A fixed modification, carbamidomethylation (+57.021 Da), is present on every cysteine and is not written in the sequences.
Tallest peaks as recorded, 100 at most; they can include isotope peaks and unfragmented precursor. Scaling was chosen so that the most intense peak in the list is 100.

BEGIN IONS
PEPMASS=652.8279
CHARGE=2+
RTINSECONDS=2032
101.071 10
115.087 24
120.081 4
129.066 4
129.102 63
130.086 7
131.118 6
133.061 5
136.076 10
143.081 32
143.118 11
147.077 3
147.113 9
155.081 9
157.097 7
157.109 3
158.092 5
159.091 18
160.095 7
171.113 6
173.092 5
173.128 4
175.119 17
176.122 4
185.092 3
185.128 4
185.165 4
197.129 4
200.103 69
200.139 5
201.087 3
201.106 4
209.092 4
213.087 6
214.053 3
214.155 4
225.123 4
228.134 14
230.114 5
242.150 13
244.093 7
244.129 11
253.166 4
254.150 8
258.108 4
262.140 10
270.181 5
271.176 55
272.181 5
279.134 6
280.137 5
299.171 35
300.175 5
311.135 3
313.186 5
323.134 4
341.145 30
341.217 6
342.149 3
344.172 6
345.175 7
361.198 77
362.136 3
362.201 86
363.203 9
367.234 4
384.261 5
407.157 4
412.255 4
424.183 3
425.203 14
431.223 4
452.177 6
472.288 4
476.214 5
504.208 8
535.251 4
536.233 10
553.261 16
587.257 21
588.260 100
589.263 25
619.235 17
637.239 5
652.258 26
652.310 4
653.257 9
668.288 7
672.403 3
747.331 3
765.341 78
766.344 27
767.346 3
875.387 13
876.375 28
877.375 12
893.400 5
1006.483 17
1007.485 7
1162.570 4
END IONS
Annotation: 101.071 -> immonium Q; 115.087 -> a(2); 129.102 -> y(1)-H2O; 130.086 -> y(1)-NH3; 136.076 -> immonium Y; 143.081 -> b(2); 147.113 -> y(1); 200.103 -> b(3); 201.106 -> b(3) isotope; 228.134 -> int(AGV); 244.129 -> y(2)-H2O; 262.140 -> y(2); 270.181 -> int(GVI); 271.176 -> a(4); 272.181 -> a(4) isotope; 299.171 -> b(4); 300.175 -> b(4) isotope; 341.145 -> int(QPD); 341.217 -> int(VIQ); 342.149 -> int(QPD) isotope; 384.261 -> a(5); 407.157 -> int(DQY); 412.255 -> b(5); 425.203 -> y(3); 504.208 -> int(PDQY); 535.251 -> y(4)-H2O; 536.233 -> y(4)-NH3; 553.261 -> y(4); 619.235 -> int(PDQYD); 668.288 -> y(5); 747.331 -> y(6)-H2O; 765.341 -> y(6); 766.344 -> y(6) isotope; 767.346 -> y(6) 2nd isotope; 875.387 -> y(7)-H2O; 876.375 -> y(7)-NH3; 877.375 -> y(7)-NH3 isotope; 893.400 -> y(7); 1006.483 -> y(8); 1007.485 -> y(8) isotope; 1162.570 -> y(10)
First choice: AAGVIQPDQYDK
Certainty: secure
Chemical formula: C57H89N15O20
Theoretical neutral mass: 1303.6408 Da
Precursor mass error: +0.3 ppm
Explained intensity: 52%
Order taken from the database: none

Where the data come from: Sample: Synechococcus elongatus PCC 7942 = FACHB-805. Sample conditions: strain: PCC 7942; material: isolated thylakoid membranes; genotype: wild type; medium: BG11; treatment: growth light (40 µmol photons m-2 s-1); time: 14 days. The peptides result from digestion with trypsin. What were the spectra measured on? Q Exactive.